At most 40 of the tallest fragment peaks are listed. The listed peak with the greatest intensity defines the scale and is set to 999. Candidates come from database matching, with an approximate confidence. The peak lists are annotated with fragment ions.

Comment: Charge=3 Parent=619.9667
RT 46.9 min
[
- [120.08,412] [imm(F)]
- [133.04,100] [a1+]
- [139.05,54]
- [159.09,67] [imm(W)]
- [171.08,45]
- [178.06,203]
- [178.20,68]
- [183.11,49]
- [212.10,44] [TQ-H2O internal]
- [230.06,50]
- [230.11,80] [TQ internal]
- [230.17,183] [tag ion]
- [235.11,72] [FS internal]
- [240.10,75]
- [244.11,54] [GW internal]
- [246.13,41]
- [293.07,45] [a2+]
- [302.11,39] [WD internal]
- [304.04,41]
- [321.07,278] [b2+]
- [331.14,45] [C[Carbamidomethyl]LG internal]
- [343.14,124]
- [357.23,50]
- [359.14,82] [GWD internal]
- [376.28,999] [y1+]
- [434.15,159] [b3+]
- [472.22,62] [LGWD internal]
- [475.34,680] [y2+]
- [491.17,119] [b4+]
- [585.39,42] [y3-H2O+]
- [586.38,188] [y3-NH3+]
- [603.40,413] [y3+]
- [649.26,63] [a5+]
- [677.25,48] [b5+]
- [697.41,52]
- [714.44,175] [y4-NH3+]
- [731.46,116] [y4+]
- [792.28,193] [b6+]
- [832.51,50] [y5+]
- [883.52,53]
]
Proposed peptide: C[Carbamidomethyl]C[Carbamidomethyl]LGWDFSTQQVK[TMT6plex], 99%
Chemical formula: C78[13C]4H125N20[15N]O24S2
Theoretical neutral mass: 1856.8752 Da
Mass error: +1.6 ppm
Share of listed intensity explained: 84%
Protein match: Xylulose kinase (Xylb, Q3TNA1)
Protein's organism: Mus musculus
Precursor neutral mass: 1856.878 Da

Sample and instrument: The sample analysed here came from Mus musculus. Sample conditions: run type: fraction series; material: liver; genotype: Hlcs floxed; time: 24 h fasted; tmt mix: eGFP-injected control and iCre-injected Hlcs liver knockout; fraction: 1. The proteins underwent trypsin digestion. Fragmentation: HCD; instrument: Orbitrap Fusion Lumos.